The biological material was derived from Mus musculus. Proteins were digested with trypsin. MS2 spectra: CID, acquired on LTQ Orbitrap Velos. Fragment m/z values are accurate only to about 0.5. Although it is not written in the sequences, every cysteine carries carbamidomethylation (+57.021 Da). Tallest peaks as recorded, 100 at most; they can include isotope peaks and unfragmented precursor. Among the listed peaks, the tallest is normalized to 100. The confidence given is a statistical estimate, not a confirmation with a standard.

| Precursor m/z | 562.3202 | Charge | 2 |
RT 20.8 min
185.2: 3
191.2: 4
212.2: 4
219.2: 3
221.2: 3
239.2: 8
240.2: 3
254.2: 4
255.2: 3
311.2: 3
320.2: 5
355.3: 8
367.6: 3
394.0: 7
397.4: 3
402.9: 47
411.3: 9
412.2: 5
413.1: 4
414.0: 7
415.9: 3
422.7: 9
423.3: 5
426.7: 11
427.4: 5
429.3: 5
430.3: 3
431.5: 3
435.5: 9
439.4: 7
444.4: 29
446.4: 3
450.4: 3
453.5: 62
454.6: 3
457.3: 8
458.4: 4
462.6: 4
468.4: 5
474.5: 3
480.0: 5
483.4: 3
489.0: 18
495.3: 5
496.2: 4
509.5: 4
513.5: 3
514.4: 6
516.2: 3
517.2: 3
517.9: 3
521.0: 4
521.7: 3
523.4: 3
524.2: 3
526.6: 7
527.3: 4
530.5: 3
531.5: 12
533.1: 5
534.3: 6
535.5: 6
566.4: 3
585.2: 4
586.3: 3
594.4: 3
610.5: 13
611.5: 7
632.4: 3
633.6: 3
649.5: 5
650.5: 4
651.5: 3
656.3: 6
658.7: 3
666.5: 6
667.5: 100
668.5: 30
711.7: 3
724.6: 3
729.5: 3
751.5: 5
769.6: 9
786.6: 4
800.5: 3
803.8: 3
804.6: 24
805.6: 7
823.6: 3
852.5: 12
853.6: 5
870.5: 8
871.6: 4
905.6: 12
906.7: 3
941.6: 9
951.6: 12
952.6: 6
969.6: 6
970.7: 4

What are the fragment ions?
y2 +VK[+8.0142] at 254.2 | y3 +T at 355.3 | y4 +L at 468.4 | y6 +AA at 610.5 | y7 +G at 667.5 | y8 +H at 804.6 | y8^2 at 402.9 | y9 +T at 905.6 | y9^2 at 453.5 | y10^2 +A at 489.0 | b2 +FA at 219.2 | b3 +T at 320.2 | b4 +H at 457.3 | b5 +G at 514.4 | b8 +AAL at 769.6 | b9 +T at 870.5 | b10 +V at 969.6 | y4-18 at 450.4 | y9-18^2 at 444.4 | b4-18 at 439.4 | b8-18 at 751.5 | b9-18 at 852.5 | b10-18 at 951.6 | a2 at 191.2 | a4 at 429.3 | a10 at 941.6 | y6+i at 611.5 | y7+i at 668.5 | y8+i at 805.6 | b9-18+i at 853.6 | b9+i at 871.6 | y9+i at 906.7 | b10-18+i at 952.6 | b10+i at 970.7

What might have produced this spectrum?
FATHGAALTVK[+8.0142]
Confidence in the match: confident, 99%

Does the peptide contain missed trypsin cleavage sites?
Zero.

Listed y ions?
y2, y3, y4, y6, y7, y8, y9 and y10.

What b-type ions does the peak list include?
b2, b3, b4, b5, b8, b9 and b10.

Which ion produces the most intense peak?
The peak at m/z 667.5 belongs to y7, i.e. the last 7 residues (GAALTVK), charge 1+.